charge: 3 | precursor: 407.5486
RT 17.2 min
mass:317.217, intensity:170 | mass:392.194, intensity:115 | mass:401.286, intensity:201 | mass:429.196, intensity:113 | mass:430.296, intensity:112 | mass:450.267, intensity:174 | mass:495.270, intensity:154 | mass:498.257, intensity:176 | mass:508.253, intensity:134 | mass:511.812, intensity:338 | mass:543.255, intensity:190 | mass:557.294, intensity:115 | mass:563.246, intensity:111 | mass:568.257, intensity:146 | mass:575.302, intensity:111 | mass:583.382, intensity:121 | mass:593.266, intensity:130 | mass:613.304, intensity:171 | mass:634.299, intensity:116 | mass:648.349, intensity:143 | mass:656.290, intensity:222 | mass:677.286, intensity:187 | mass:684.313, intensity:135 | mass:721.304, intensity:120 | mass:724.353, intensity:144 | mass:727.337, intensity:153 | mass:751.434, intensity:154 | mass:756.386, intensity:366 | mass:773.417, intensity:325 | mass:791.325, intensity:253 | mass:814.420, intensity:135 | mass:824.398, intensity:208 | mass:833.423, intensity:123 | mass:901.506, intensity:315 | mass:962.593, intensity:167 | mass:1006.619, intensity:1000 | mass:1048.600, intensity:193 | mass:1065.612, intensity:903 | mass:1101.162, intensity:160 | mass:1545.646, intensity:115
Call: AM[Oxidation]TKDNNLLGK
Probability: 0.99
Competing matches: n/a
Chemical formula: C50H89N15O18S; Error: +0.7 ppm; Cleavages seen: 7 of 10; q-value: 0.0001; Order not fixed by the main ion series: M2-T3, L9-K11
Annotation: 317.217 = y3+, 430.296 = y4+, 773.417 = y7+, 901.506 = y8+, 575.302 = y10++, 563.246 = b5+, 677.286 = b6+, 791.325 = b7+, 756.386 = y7-NH3+, 727.337 = b7-CH4SO+

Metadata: The sample was prepared from Homo sapiens. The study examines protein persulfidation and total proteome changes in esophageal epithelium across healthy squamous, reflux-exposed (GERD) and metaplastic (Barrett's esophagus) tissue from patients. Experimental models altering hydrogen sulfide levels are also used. Conditions of this sample: material: esophageal biopsy. Proteins were digested with trypsin. The spectra were recorded on timsTOF Pro 2.